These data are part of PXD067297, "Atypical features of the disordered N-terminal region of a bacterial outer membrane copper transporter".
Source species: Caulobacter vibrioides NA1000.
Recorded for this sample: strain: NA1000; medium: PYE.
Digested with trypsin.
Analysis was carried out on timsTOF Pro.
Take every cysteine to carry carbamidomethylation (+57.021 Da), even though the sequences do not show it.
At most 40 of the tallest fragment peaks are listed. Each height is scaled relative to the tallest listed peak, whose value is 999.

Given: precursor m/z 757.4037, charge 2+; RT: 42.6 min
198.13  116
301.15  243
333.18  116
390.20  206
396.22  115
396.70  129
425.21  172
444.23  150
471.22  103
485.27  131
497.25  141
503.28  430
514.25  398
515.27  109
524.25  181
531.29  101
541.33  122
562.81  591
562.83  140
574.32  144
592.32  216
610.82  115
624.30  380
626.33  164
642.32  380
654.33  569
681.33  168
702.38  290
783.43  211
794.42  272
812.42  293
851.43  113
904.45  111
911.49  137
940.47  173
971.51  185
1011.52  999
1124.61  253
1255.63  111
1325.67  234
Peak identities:
ion	m/z
y(4)	333.18
y(5)	390.20
y(6)	503.28
y(7)	574.32
y(9)	702.38
b(9)	642.32
b(11)	812.42
b(13)	940.47
b(14)	1011.52
b(15)	1124.61
b(18)	1325.67
y(6)-18	485.27
b(6)-18	425.21
b(9)-18	624.30
b(10)-18	681.33
b(11)-18	794.42
b(12)-18	851.43
GSGV internal	301.15
Peptide call: GTGGGLAGAGIGAAIGSGVA [highly likely, 90%]
Mods: none | Molecular formula: C63H108N20O23 | Theoretical neutral mass: 1512.7896 Da | Error: +2.1 ppm | Backbone bonds with an ion: 7 of 19 | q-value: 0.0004 | Cleavage: one end was not made by the enzyme